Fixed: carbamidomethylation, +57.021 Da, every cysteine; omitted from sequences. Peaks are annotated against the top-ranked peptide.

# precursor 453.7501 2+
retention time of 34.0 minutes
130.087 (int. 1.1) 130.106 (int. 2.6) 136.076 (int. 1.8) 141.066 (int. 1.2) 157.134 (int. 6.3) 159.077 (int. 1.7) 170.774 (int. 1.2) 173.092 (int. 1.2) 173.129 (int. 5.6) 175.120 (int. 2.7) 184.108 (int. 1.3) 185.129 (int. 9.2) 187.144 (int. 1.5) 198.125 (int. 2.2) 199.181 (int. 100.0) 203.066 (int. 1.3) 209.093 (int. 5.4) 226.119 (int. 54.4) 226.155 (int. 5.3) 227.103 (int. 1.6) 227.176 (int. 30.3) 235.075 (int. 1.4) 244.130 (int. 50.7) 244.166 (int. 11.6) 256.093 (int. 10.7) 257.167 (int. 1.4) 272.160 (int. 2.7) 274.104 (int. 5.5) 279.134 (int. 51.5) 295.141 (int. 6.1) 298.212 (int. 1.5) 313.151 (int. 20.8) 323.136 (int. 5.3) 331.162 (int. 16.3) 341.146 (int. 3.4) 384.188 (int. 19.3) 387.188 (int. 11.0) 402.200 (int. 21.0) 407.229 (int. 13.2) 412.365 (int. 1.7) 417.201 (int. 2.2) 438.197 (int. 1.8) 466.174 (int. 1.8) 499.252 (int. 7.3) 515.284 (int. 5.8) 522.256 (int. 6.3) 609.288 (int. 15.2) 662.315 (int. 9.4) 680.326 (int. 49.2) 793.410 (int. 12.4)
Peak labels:
- 279.134: y2
- 407.229: y3
- 522.256: y4
- 609.288: y5
- 680.326: y6
- 793.410: y7
- 227.176: b2
- 298.212: b3
- 662.315: y6-H2O
- 199.181: a2
- 141.066: internal AS-H2O
- 157.134: internal LA-CO
- 159.077: internal AS
- 185.129: internal LA
- 203.066: internal SD
- 226.155: internal KP
- 244.130: internal DK
- 256.093: internal ASD-H2O
- 272.160: internal LAS
- 274.104: internal ASD
- 313.151: internal SDK-H2O
- 331.162: internal SDK
- 387.188: internal LASD
- 402.200: internal ASDK
- 136.076: immonium Y
Likeliest peptide: ILASDKPY [near certain]
PTMs: none
Calculated mass: 905.4858 Da
Precursor mass error: -0.2 ppm
Matched intensity: 75%
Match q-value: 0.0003
Source protein: Alpha-actinin-2 (Actn2, Q9JI91)
Organism: Mus musculus
Neutral mass: 905.486 Da
Specificity: one end was not made by the enzyme

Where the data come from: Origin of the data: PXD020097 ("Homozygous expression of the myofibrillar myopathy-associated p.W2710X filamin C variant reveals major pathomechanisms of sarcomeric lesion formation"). Source species: Mus musculus. Recorded for this sample: material: soleus muscle fiber sarcoplasm, laser-microdissected; extract: tryptic digest. Proteins were proteolysed with trypsin. MS instrument: Q Exactive.